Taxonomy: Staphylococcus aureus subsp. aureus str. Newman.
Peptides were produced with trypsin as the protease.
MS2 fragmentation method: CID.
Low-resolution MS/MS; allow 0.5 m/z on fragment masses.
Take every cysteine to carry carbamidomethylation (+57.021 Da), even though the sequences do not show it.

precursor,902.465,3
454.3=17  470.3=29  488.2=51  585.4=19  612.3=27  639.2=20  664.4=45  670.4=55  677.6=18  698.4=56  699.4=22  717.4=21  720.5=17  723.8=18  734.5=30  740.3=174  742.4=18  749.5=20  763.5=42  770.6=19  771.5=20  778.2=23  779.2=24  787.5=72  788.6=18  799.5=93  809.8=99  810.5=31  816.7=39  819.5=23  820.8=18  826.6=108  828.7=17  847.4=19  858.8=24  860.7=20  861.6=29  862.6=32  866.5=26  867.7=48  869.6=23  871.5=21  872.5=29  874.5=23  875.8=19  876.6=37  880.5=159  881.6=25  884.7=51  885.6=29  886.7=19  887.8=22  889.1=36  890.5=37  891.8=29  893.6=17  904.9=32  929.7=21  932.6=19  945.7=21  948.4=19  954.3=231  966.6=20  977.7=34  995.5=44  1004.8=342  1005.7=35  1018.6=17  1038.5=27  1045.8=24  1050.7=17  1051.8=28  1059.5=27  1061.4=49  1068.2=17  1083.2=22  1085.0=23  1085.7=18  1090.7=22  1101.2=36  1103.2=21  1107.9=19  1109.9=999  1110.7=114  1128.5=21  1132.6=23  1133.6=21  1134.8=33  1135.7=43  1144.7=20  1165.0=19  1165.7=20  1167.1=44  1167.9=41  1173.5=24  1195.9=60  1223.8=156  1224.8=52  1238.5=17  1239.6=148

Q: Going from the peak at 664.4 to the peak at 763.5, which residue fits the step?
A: The residue mass of valine (V) is 99.1, which matches the gap of 99.1.

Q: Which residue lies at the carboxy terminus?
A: K (lysine).

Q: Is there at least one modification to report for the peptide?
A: No.

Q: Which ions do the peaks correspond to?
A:
y8: 664.4
b7: 698.4
b7 isotope: 699.4
y22³⁺: 740.3
y9: 763.5
b8 or y16²⁺: 799.5
y25³⁺: 826.6
y10: 876.6
b9-H2O: 880.5
b9-H2O isotope: 881.6
y19²⁺: 954.3
b10: 995.5
y20²⁺: 1004.8
b11-H2O: 1090.7
y22²⁺: 1109.9
y13: 1223.8
y13 isotope: 1224.8
y25²⁺: 1239.6

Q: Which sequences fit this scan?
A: DISGDPITVPLNEMPHLLVAGSTGSGK
How sure: 0.99

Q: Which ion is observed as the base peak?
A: Peak m/z 1109.9 -> y22²⁺: the last 22 residues (PITVPLNEMPHLLVAGSTGSGK), charge 2+.

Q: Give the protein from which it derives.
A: DNA translocase FtsK (ftsK, P64164), residues 450 to 476.

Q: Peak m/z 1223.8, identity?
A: m/z 1223.8 represents y13, namely the last 13 residues (PHLLVAGSTGSGK), charge 1+.

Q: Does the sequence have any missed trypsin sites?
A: No missed sites.